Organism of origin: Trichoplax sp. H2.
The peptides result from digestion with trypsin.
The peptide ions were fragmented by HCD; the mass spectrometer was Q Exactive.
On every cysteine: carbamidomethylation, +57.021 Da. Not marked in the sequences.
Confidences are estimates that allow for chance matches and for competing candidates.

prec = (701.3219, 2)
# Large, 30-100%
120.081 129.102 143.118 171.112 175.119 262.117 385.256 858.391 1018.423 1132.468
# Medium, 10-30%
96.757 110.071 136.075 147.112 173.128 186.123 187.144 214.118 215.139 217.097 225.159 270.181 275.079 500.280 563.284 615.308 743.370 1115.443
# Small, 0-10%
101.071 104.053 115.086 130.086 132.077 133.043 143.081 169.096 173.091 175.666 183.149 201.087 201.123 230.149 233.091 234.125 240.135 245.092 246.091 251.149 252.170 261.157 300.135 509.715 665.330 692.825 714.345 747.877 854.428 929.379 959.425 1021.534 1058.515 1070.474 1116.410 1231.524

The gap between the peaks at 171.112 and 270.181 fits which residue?
A residue mass of 99.068, that of valine (V), matches the observed gap of 99.069.

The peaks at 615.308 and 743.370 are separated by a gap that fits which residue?
That is a gap of 128.062, so it matches glutamine (Q) (residue mass 128.059).

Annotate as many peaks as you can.
175.119 is y_1 +R, 385.256 is y_3 +PI, 500.280 is y_4 +D, 615.308 is y_5 +D, 743.370 is y_6 +Q, 858.391 is y_7 +D, 1018.423 is y_8 +C, 509.715 is y_8++, 1132.468 is y_9 +N, 1231.524 is y_10 +V, 171.112 is b_2 +GL, 270.181 is b_3 +V, 1115.443 is y_9-NH3, 252.170 is b_3-H2O, 143.118 is a_2, 186.123 is internal VN-CO, 214.118 is internal VN, 275.079 is internal NC, 101.071 is immonium Q, 133.043 is immonium C(cam)

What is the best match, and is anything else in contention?
GLVNCDQDDPIR, high